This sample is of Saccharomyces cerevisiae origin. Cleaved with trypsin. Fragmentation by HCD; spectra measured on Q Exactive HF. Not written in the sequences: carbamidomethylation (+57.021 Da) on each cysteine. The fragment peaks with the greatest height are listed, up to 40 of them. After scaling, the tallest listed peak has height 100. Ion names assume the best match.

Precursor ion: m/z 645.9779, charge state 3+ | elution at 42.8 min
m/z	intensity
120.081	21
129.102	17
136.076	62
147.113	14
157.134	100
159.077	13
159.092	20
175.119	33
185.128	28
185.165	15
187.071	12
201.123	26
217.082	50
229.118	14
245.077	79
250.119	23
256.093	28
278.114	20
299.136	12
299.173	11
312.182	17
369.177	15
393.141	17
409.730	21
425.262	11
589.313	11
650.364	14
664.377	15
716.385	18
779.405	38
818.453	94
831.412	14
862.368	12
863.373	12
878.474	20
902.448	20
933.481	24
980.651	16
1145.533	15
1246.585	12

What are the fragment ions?
175.119 -> y1; 312.182 -> y2; 425.262 -> y3; 716.385 -> y5; 831.412 -> y6; 902.448 -> y7; 1145.533 -> y9; 1246.585 -> y10; 185.128 -> b2; 299.173 -> b3; 157.134 -> a2; 393.141 -> int. NYD; 136.076 -> imm Y

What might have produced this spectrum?
AINYDLTNEADQYLHR (confidence 0.99)